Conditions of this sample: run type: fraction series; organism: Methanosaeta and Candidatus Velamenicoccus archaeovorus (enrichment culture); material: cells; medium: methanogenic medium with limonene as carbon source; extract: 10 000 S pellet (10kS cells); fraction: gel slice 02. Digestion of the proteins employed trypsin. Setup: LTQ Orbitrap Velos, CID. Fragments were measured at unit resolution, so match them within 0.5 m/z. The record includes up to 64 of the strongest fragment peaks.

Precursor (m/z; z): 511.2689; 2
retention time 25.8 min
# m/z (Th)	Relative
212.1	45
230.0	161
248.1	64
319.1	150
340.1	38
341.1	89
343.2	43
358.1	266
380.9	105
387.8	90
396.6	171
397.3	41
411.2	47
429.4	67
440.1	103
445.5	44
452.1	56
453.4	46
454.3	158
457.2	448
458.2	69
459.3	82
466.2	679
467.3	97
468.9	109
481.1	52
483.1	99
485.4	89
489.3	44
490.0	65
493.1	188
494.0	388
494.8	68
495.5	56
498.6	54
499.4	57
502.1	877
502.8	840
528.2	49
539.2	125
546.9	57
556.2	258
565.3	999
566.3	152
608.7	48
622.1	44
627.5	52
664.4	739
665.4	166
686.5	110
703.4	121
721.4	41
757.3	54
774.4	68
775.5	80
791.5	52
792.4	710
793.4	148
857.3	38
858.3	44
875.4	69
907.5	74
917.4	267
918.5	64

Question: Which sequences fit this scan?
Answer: NDQVVFATK - 99%

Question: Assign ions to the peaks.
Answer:
mz,ion
248.1,y2
319.1,y3
466.2,y4
565.3,y5
664.4,y6
792.4,y7
907.5,y8
454.3,y8++
230.0,b2
358.1,b3
457.2,b4
556.2,b5
703.4,b6
875.4,b8
775.5,y7-NH3
212.1,b2-H2O
340.1,b3-H2O
341.1,b3-NH3
440.1,b4-NH3
539.2,b5-NH3
757.3,b7-NH3
857.3,b8-H2O
858.3,b8-NH3
502.1,precursor-H2O++
458.2,b4 13C
467.3,y4 13C
566.3,y5 13C
665.4,y6 13C
793.4,y7 13C